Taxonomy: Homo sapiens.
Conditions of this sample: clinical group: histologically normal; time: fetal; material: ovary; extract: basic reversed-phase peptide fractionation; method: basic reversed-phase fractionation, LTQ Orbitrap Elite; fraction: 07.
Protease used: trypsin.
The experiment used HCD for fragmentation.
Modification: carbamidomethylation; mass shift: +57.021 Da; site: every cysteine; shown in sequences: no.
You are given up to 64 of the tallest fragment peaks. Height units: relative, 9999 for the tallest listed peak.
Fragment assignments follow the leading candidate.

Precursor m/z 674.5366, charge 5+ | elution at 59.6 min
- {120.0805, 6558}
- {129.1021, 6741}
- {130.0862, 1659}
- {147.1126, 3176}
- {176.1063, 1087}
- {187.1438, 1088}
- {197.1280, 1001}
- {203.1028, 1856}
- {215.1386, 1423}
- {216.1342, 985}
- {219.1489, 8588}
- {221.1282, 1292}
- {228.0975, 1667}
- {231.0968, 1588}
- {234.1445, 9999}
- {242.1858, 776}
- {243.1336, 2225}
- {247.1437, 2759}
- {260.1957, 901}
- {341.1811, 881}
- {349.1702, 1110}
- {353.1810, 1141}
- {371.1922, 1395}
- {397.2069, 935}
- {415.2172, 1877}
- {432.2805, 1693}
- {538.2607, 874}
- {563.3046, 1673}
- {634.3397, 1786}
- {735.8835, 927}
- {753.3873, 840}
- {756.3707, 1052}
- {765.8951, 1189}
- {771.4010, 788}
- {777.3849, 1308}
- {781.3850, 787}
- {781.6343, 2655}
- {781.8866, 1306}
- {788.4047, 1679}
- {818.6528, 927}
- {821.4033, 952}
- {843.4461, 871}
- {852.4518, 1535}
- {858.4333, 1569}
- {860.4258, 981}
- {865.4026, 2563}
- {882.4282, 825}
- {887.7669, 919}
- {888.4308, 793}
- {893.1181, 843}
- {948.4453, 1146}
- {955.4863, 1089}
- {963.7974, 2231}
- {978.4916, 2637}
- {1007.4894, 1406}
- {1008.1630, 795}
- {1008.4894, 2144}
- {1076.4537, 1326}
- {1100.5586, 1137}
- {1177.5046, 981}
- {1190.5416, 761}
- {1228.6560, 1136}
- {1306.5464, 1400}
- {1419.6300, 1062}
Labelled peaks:
  147.11 y1
  234.14 y2
  349.17 y3
  563.30 y5
  634.34 y6
  771.40 y7
  858.43 y8
  1100.56 y10
  1228.66 y11
  788.40 y14++
  852.45 y15++
  247.14 b2
  1007.49 b27+++
  129.10 y1-H2O
  130.09 y1-NH3
  216.13 y2-H2O
  753.39 y7-H2O
  843.45 y15-H2O++
  888.43 b16-H2O++
  219.15 a2
  187.14 internal TI-CO
  197.13 internal TI-H2O
  203.10 internal TE-CO
  215.14 internal TI
  231.10 internal TE
  242.19 internal IK
  243.13 internal EI
  120.08 Imm-F
Match: VFTESEDRTASAEEIKAFEKELSHATIDSK
Assignment confidence: 0.90
Formula: C145H230N38O54
Calculated mass: 3367.6420 Da
Precursor error: +1.4 ppm
Bonds covered: 12 of 29
Neutral mass: 3367.647 Da